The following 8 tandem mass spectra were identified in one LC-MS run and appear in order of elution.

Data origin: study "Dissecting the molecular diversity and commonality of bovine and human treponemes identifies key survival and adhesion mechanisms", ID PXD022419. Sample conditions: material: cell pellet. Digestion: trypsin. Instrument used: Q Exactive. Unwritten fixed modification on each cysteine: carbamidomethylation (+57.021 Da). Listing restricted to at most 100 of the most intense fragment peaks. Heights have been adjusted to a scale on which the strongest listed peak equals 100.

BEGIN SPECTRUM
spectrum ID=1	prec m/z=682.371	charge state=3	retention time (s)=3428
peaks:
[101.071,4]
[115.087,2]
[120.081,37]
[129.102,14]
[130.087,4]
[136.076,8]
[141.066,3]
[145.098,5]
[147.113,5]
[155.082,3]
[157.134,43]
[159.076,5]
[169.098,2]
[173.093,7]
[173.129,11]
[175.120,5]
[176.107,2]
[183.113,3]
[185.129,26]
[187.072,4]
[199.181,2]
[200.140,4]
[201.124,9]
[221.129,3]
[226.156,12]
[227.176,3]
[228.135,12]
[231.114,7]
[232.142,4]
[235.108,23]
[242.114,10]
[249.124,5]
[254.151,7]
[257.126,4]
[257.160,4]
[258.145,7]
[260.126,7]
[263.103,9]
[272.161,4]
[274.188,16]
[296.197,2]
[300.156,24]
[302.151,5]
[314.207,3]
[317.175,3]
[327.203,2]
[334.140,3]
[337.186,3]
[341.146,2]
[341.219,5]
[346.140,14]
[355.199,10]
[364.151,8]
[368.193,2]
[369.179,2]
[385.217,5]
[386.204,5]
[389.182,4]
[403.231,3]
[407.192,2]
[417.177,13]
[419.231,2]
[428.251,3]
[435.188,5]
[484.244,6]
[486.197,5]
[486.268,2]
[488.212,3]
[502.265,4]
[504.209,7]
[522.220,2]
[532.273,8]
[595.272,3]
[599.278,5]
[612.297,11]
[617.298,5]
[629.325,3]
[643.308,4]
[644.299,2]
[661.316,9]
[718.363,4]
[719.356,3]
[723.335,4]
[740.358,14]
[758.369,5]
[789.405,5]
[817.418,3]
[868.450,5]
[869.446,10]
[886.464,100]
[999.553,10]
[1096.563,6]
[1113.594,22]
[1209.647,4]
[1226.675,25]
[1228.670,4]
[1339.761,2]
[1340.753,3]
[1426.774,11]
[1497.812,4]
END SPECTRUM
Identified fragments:
y(1)	147.113
y(3)	403.231
y(4)	532.273
y(5)	661.316
y(6)	789.405
y(7)	886.464
y(8)	999.553
y(9)	1113.594
y(10)	1226.675
y(11)	1339.761
b(2)	185.129
b(3)	300.156
y(1)-18	129.102
y(1)-17	130.087
y(2)-18	257.160
y(2)-17	258.145
y(3)-18	385.217
y(3)-17	386.204
y(5)-18	643.308
y(7)-18	868.450
y(7)-17	869.446
y(9)-17	1096.563
y(10)-17	1209.647
a(2)	157.134
a(3)	272.161
int AS-18	141.066
int TA-28	145.098
int TA-18	155.082
int AS	159.076
int TA	173.093
int SI-28	173.129
int SI-18	183.113
int AD	187.072
int IL-28	199.181
int LN-28	200.140
int SI	201.124
int FT-28	221.129
int PK	226.156
int IL	227.176
int LN	228.135
int FT-18	231.114
int DF-28	235.108
int TAS-18	242.114
int FT	249.124
int QQ	257.126
int TAS	260.126
int DF	263.103
int SIL-18	296.197
int SIL	314.207
int ADF	334.140
int PKE-18	337.186
int ILN	341.219
int DFT-18	346.140
int PKE	355.199
int DFT	364.151
int FTAS	407.192
int SILN	428.251
int ADFT	435.188
int PKEE	484.244
int PKEEQ	612.297
int PKEEQQ	740.358
immonium Q	101.071
immonium F	120.081
y(11) iso1	1340.753
Sequence: IADFTASILNIPKEEQQK, probability 99%
Molecular formula: C91H149N23O30; Calculated monoisotopic mass: 2044.0841 Da; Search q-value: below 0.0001

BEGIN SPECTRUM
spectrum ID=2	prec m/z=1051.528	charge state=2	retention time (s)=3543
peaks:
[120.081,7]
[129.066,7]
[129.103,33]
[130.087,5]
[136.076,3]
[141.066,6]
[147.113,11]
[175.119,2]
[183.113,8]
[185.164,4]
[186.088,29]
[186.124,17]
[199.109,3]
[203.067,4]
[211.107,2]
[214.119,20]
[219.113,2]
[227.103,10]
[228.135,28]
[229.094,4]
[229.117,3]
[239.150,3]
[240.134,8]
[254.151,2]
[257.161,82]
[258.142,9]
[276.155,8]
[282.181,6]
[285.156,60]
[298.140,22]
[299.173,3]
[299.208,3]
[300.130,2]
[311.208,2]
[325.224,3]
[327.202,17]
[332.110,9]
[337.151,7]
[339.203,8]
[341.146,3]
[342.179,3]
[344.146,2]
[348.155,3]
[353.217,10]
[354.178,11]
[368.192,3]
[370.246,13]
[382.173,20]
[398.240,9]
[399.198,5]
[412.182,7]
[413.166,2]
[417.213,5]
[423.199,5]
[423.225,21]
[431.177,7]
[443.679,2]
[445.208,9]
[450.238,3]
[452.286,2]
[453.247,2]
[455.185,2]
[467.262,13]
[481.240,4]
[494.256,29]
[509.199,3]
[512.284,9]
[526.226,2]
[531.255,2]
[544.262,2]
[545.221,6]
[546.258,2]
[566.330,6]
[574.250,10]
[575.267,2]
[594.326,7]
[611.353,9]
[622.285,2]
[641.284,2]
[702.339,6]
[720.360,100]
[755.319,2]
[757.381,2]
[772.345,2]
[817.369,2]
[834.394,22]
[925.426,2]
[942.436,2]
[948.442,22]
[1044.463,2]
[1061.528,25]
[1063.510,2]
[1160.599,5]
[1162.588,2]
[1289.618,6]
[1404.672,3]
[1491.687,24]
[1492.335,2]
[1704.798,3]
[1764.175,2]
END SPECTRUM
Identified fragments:
y(1)	147.113
y(2)	276.155
y(3)	423.225
y(4)	494.256
y(6)	720.360
y(7)	834.394
y(8)	948.442
y(9)	1061.528
y(10)	1160.599
y(12)	1404.672
y(13)	1491.687
y(15)	1704.798
b(2)	129.066
b(3)	186.088
b(4)	285.156
b(5)	398.240
b(6)	512.284
b(7)	611.353
y(1)-18	129.103
y(1)-17	130.087
y(2)-18	258.142
y(6)-18	702.339
y(7)-17	817.369
b(7)-17	594.326
b(10)-17	925.426
a(4)	257.161
a(5)	370.246
int NV-28	186.124
int PE-28	199.109
int SD	203.067
int EV-18	211.107
int NV	214.119
int AF	219.113
int PE	227.103
int IN	228.135
int NN	229.094
int EV	229.117
int PEA	298.140
int VIN	327.202
int SDE	332.110
int NPE	341.146
int LNN	342.179
int DEV	344.146
int EAF	348.155
int NPEA	412.182
int VSDE	431.177
int PEAF	445.208
int PEAFE	574.250
immonium F	120.081
Sequence: AGGVINVSDEVLNNPEAFEK, probability 99%
Molecular formula: C91H144N24O33; Calculated monoisotopic mass: 2101.0328 Da; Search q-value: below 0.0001

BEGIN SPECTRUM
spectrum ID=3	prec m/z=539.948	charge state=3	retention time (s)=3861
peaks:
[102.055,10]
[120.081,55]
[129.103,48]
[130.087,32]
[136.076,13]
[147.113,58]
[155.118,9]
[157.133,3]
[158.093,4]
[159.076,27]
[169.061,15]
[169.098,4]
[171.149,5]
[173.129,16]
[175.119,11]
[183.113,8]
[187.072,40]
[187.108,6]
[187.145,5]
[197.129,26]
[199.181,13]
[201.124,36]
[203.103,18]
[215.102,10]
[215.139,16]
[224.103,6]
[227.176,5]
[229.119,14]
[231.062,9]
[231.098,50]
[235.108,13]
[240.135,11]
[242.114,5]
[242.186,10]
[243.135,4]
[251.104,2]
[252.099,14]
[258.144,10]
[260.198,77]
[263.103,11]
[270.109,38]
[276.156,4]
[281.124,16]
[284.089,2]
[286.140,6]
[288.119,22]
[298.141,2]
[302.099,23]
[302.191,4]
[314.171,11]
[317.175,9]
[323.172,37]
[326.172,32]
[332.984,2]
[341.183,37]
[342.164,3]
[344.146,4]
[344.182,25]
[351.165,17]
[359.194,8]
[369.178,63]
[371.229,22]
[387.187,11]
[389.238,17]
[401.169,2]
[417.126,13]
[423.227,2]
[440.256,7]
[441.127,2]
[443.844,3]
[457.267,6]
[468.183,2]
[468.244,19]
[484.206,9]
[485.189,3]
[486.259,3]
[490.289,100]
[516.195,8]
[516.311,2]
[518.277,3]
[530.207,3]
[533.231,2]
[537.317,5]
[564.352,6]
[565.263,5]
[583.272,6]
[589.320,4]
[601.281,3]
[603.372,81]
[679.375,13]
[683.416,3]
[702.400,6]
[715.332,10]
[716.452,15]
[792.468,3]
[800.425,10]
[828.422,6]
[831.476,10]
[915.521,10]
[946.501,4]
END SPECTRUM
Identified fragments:
y(1)	147.113
y(2)	260.198
y(3)	389.238
y(4)	490.289
y(5)	603.372
y(5)^2	302.191
y(6)	716.452
y(7)	831.476
y(8)	946.501
b(2)	187.072
b(3)	288.119
b(4)	387.187
b(5)	486.259
b(6)	601.281
y(1)-18	129.103
y(1)-17	130.087
y(2)-18	242.186
y(3)-18	371.229
b(2)-18	169.061
b(3)-18	270.109
b(4)-18	369.178
b(5)-18	468.244
b(6)-18	583.272
a(1)	102.055
a(2)	159.076
a(4)	359.194
int TV-28	173.129
int TV-18	183.113
int IT-28	187.145
int IT-18	197.129
int LI-28	199.181
int TV	201.124
int TE-28	203.103
int VD	215.102
int IT	215.139
int LI	227.176
int DL	229.119
int DD	231.062
int TE	231.098
int GTV-18	240.135
int EL	243.135
int GTV	258.144
int VDA	286.140
int DAD	302.099
int VVD	314.171
int ITE-18	326.172
int DDL	344.146
int ITE	344.182
int VDAD	401.169
int DADD	417.126
int LITE	457.267
Sequence: EGTVVDADDLITELK, probability 99%
Molecular formula: C69H116N16O28; Calculated monoisotopic mass: 1616.8145 Da; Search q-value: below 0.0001
Another precursor seems to contribute: SVREDAGLIDYLLR (3+), giving y(1) 175.119, b(2) 187.108, y(4) 564.352, y(5) 679.375, b(7) 715.332, b(8) 828.422

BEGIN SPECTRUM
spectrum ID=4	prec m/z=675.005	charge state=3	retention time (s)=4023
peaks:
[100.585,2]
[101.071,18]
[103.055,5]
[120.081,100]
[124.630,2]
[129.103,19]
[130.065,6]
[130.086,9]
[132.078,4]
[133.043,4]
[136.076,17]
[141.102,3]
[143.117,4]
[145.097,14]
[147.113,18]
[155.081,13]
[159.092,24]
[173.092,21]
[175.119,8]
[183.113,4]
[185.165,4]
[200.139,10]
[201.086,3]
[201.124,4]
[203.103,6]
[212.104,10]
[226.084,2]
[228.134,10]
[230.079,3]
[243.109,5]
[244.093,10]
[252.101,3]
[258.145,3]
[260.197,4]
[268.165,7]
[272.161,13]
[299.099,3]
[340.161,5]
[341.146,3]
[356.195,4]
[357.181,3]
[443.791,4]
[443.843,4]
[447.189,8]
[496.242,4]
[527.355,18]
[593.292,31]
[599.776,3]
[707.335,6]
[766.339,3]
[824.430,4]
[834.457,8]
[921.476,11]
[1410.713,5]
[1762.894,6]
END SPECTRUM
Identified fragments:
y(1)	147.113
y(4)	496.242
y(5)	593.292
y(6)	707.335
b(2)	173.092
b(3)	272.161
y(1)-18	129.103
y(1)-17	130.086
y(2)-18	258.145
b(2)-18	155.081
a(2)	145.097
int IN-28	200.139
int NP	212.104
int IN	228.134
int NQ	243.109
int DQ	244.093
int INQ	356.195
int PGYE	447.189
immonium Q	101.071
immonium F	120.081
immonium Y	136.076
immonium W	159.092
Sequence: TAVINQIDQFWNPGYEK, probability 90%
Molecular formula: C93H135N23O28; Calculated monoisotopic mass: 2021.9847 Da; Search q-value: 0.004

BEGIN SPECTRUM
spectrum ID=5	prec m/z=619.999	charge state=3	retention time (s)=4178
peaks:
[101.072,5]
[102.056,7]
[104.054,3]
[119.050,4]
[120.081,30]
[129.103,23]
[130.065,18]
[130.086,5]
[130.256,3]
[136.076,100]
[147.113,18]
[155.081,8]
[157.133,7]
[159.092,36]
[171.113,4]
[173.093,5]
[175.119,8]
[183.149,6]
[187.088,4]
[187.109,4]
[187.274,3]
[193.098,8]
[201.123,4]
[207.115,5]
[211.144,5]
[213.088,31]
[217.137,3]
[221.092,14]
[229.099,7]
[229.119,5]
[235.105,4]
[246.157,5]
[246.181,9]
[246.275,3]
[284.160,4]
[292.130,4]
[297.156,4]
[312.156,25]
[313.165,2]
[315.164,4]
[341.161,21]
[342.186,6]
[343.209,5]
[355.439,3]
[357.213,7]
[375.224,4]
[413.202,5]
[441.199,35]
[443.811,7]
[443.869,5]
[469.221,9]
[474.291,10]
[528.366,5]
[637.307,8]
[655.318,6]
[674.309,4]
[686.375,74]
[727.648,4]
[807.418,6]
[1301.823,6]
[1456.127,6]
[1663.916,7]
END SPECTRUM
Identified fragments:
y(1)	147.113
y(2)	246.181
y(3)	375.224
y(4)	474.291
y(6)	686.375
b(3)	315.164
b(6)	655.318
y(1)-18	129.103
y(1)-17	130.086
y(3)-18	357.213
b(3)-18	297.156
b(6)-18	637.307
b(8)-18	807.418
a(1)	101.072
int PG	155.081
int IG	171.113
int IP-28	183.149
int SV	187.109
int GY-28	193.098
int VE-28	201.123
int YA-28	207.115
int IP	211.144
int PD	213.088
int GY	221.092
int VE	229.119
int YA	235.105
int SVP	284.160
int GYA	292.130
int PDV	312.156
int PGW	341.161
int PDVE	441.199
immonium E	102.056
immonium Y	136.076
immonium W	159.092
Sequence: QSVPGWIGYAIPDVEVK, probability 90%
Molecular formula: C87H132N20O25; Calculated monoisotopic mass: 1856.9672 Da; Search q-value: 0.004

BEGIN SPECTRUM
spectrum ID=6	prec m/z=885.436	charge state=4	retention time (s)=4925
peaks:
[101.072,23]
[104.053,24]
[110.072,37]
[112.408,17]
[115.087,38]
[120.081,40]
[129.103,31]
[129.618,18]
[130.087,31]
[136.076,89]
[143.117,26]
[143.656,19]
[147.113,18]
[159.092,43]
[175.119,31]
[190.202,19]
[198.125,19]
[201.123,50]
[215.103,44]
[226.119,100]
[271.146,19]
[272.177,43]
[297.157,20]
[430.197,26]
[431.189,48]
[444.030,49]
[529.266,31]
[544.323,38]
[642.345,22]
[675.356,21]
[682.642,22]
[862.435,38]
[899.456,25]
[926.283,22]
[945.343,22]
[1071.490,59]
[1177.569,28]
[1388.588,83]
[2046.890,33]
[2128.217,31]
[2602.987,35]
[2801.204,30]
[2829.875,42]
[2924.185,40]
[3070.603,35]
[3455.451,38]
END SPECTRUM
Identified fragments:
y(1)	175.119
y(5)	544.323
y(6)	675.356
y(8)	899.456
y(10)	1071.490
y(13)	1388.588
b(5)	430.197
b(6)	529.266
b(7)	642.345
b(4)-18	297.157
immonium Q	101.072
immonium M	104.053
immonium H	110.072
Sequence: SGAVDVIVVDSVAALTPQAEIDGEMGDSHMGLQAR, probability 90%
Molecular formula: C148H244N42O54S2; Calculated monoisotopic mass: 3537.7079 Da; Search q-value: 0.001

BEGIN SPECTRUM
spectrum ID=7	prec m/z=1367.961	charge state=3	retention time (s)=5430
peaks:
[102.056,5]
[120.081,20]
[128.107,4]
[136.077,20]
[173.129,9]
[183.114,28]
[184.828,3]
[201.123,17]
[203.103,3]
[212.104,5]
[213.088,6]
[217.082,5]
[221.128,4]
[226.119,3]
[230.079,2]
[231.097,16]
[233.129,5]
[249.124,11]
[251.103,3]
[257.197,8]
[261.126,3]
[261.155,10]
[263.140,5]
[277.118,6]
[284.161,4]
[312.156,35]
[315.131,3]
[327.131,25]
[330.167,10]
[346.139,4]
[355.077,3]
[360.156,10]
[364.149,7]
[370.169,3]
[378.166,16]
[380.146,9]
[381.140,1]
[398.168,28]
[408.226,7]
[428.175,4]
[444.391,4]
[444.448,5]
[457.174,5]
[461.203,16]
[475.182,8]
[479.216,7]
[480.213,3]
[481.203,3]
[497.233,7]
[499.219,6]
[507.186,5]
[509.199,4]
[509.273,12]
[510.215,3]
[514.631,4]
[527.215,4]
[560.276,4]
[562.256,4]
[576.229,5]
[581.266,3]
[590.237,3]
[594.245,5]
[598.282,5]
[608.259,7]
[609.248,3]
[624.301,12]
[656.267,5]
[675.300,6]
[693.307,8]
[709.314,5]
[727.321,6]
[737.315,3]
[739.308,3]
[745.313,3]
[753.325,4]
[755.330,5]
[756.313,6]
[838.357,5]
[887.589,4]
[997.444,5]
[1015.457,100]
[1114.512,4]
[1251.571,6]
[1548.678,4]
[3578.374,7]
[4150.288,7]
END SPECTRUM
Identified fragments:
y(2)	261.155
y(3)	408.226
y(4)	509.273
y(5)	624.301
y(6)	755.330
y(8)	1015.457
y(9)	1114.512
y(10)	1251.571
b(2)	201.123
b(3)	330.167
b(6)	693.307
y(6)-18	737.315
y(8)-18	997.444
y(8)-18^2	499.219
b(2)-18	183.114
b(3)-18	312.156
b(5)-18	560.276
b(6)-18	675.300
b(7)-18	838.357
a(2)	173.129
int TE-28	203.103
int PN	212.104
int TE-18	213.088
int TD	217.082
int FT-28	221.128
int ND	230.079
int TE	231.097
int FT	249.124
int YV	263.140
int EF	277.118
int GEQ	315.131
int PND	327.131
int FTD-18	346.139
int TEF-18	360.156
int FTD	364.149
int TEF	378.166
int TDY	380.146
int PNDA	398.168
int TPND	428.175
int TEFT	479.216
int PNDAV	497.233
int FTDY	527.215
immonium E	102.056
immonium F	120.081
immonium Y	136.077
Sequence: VTEFTDYVTPNDAVETGEQFANFFQHVPYMDTFNK, probability 90%
Molecular formula: C187H261N43O60S; Calculated monoisotopic mass: 4100.8415 Da; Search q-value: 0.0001

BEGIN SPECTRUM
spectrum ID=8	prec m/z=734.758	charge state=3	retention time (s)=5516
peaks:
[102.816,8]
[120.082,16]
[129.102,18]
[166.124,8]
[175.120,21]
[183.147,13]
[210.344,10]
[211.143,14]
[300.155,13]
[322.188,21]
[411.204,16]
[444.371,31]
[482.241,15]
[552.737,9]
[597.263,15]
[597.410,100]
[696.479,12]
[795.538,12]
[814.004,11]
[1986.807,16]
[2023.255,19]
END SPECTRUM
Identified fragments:
y(1)	175.120
y(5)	597.410
y(6)	696.479
b(3)	411.204
b(4)	482.241
b(5)	597.263
int PI	211.143
int LAD	300.155
Sequence: (pyro)-QWLADILKEPETVVPIVIR, probability 90%
Molecular formula: C104H168N24O28; Calculated monoisotopic mass: 2201.2460 Da; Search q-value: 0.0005